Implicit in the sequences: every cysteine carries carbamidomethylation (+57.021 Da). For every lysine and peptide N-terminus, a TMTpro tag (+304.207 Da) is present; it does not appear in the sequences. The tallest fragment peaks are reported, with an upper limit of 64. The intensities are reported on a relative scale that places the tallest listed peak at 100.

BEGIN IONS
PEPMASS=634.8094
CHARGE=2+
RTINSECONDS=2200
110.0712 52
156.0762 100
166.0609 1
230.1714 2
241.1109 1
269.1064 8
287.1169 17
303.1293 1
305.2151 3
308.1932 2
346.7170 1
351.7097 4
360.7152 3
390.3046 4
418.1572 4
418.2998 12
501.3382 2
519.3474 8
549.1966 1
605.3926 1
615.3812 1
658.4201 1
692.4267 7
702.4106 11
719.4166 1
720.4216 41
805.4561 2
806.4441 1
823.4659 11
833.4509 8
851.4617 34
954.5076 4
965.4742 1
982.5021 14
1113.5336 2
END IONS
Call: LTNSMMMH (prob. 99%)
Molecular formula: C46[13C]7H90N12[15N]2O15S3
Calculated mass: 1267.6048 Da
Mass error: -0.4 ppm
Backbone bonds with an ion: 6 of 7
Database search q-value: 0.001
Protein's organism: Homo sapiens
Specificity: one end was not made by the enzyme
Order not shown by the fragments: N3-S4
Peaks accounted for:
156.0762 y1
110.0712 imm(H)
720.4216 b4
851.4617 b5
287.1169 y2
982.5021 b6
418.2998 b1
823.4659 a5
702.4106 b4-H2O
833.4509 b5-H2O
269.1064 y2-H2O
519.3474 b2
692.4267 a4
954.5076 a6
418.1572 y3
390.3046 a1
305.2151 whole tag
1113.5336 b7
501.3382 b2-H2O
615.3812 b3-H2O
549.1966 y4
303.1293 internal TNS
965.4742 b6-NH3
605.3926 a3

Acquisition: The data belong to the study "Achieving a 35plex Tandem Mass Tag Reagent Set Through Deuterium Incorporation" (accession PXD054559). The sample was taken from Homo sapiens. Recorded for this sample: material: cells. Digestion of the proteins employed trypsin. Dissociation method: HCD.